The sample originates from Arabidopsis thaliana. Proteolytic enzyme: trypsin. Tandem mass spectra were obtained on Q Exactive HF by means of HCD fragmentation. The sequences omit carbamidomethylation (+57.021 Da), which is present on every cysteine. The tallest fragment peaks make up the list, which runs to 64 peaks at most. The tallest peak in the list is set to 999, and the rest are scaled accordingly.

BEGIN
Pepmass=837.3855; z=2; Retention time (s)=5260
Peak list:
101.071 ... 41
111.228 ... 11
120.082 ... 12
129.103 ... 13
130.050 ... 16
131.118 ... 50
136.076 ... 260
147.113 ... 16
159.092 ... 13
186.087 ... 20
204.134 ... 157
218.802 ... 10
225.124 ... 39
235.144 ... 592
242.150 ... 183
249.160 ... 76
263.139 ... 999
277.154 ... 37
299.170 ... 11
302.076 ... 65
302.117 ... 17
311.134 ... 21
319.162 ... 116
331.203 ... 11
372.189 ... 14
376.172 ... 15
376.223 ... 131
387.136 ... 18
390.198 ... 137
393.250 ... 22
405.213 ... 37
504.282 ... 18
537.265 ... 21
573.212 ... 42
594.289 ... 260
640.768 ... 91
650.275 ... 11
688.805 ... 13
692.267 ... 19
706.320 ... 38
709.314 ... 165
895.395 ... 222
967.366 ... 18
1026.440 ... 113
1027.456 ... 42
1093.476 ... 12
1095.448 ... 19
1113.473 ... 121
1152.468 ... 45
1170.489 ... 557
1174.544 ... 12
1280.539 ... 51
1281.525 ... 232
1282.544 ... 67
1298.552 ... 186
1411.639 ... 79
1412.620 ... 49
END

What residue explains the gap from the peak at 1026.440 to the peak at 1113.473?
Gap 87.033: serine (S), residue mass 87.032.

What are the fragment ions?
263.139 = b2; 235.144 = a2; 1170.489 = y11; 136.076 = Imm-Y; 594.289 = y6; 1281.525 = y12-NH3; 895.395 = y8; 1298.552 = y12; 242.150 = int(IQ); 709.314 = y7; 204.134 = y2; 390.198 = y4; 376.223 = b3; 1113.473 = y10; 319.162 = y3; 1026.440 = y9; 640.768 = y12-H2O++; 1411.639 = y13; 249.160 = int(YI-CO); 1280.539 = y12-H2O; 101.071 = Imm-Q; 706.320 = y13++; 277.154 = int(YI); 405.213 = int(YIQ); 537.265 = y5; 186.087 = int(QG); 1095.448 = y10-H2O; 504.282 = b4; 147.113 = y1; 372.189 = y4-H2O; 129.103 = y1-H2O; 159.092 = Imm-W; 120.082 = Imm-F; 299.170 = int(IQG)

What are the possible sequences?
VYIQGSMWDGFADGK
Certainty: very high